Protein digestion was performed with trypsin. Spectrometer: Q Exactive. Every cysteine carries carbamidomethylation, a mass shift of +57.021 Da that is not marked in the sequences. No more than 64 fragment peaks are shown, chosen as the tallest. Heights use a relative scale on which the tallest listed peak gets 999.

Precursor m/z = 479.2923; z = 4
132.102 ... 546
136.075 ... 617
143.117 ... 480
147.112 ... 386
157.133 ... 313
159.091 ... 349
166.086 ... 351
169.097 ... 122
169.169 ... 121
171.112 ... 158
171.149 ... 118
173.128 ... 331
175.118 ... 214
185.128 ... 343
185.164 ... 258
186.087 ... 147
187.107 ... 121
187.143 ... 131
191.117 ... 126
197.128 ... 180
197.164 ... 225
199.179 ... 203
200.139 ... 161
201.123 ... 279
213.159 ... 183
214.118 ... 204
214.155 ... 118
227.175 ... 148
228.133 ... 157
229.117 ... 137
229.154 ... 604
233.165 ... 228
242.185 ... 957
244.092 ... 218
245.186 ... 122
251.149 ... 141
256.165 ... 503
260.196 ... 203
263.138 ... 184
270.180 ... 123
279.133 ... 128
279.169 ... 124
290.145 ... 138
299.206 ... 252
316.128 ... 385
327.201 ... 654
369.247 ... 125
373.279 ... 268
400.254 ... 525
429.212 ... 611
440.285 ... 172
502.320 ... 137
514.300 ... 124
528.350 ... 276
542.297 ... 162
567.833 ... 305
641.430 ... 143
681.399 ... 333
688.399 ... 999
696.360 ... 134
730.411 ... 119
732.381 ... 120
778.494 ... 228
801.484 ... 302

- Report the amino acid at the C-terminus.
  Residue: lysine (K).

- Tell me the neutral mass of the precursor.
  1913.140 Da, i.e. (m/z − 1.00728) × 4.

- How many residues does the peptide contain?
  Its length is 19 residues.

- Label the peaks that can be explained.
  {"147.112": "y1 +K", "400.254": "y4 +PGV", "528.350": "y5 +K", "641.430": "y6 +I", "778.494": "y7 +H", "567.833": "y10^2+ +DQI", "681.399": "y13^2+ +GGI", "185.128": "b2 +LA", "256.165": "b3 +A", "327.201": "b4 +A", "440.285": "b5 +I", "229.154": "y2-NH3", "157.133": "a2", "299.206": "a4", "214.118": "internal-AAA", "228.133": "internal-LGG", "369.247": "internal-AAIL"}

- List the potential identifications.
  LAAAILGGIDQIHIKPGVK (prob. 0.99)

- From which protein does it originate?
  rRNA 2'-O-methyltransferase fibrillarin (fbl, Q7ZTZ4), residues 140 to 158.

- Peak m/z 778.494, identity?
  Ion y7 is the peak at m/z 778.494: the last 7 residues (HIKPGVK), charge 1+.

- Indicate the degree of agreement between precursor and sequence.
  Error in ppm: -3.2 (calculated m/z 479.2938).

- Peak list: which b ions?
  b2, b3, b4 and b5.